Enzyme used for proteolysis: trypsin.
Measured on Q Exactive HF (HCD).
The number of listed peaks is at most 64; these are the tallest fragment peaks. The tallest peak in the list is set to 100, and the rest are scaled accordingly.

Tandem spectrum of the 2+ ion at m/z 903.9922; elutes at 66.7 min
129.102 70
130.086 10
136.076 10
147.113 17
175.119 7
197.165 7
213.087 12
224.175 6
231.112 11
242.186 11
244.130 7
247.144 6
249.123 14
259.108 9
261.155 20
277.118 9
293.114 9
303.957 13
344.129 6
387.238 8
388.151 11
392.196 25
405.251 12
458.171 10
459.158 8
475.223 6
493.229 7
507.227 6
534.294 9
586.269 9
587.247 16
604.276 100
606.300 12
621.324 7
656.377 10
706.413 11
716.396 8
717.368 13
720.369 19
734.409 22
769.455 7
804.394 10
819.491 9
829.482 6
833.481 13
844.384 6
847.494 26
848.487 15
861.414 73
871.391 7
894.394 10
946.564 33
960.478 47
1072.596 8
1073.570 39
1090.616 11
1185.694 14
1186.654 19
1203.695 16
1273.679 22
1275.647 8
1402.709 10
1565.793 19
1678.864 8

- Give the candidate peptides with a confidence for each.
  KLYESLLVGSLPDMNK (confidence 99%)

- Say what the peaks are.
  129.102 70 y1-H2O
130.086 10 y1-NH3
136.076 10 imm. Y
147.113 17 y1
175.119 7 ?
197.165 7 ?
213.087 12 PD internal
224.175 6 b2-H2O
231.112 11 ?
242.186 11 b2
244.130 7 y2-NH3
247.144 6 ?
249.123 14 ?
259.108 9 ?
261.155 20 y2
277.118 9 ?
293.114 9 YE internal
303.957 13 ?
344.129 6 PDM internal
387.238 8 b3-H2O
388.151 11 ?
392.196 25 y3
405.251 12 b3
458.171 10 PDMN internal
459.158 8 ?
475.223 6 ?
493.229 7 LYES internal
507.227 6 y4
534.294 9 b4
586.269 9 y5-H2O
587.247 16 y5-NH3
604.276 100 y5
606.300 12 ?
621.324 7 b5
656.377 10 ?
706.413 11 a6
716.396 8 b6-H2O
717.368 13 y6
720.369 19 ?
734.409 22 b6
769.455 7 ?
804.394 10 y7
819.491 9 ?
829.482 6 b7-H2O
833.481 13 ?
844.384 6 y8-NH3
847.494 26 b7
848.487 15 ?
861.414 73 y8
871.391 7 ?
894.394 10 ?
946.564 33 b8
960.478 47 y9
1072.596 8 b10-H2O
1073.570 39 y10
1090.616 11 b10
1185.694 14 b11-H2O
1186.654 19 y11
1203.695 16 b11
1273.679 22 y12
1275.647 8 ?
1402.709 10 y13
1565.793 19 y14
1678.864 8 y15

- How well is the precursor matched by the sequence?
  The expected m/z is 903.9871, making the error +5.6 ppm.

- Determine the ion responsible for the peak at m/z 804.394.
  Assignment for m/z 804.394: y7, i.e. the last 7 residues (SLPDMNK), charge 1+.

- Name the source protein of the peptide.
  Glycogen [starch] synthase, muscle (Gys1, Q9Z1E4), residues 403 to 418.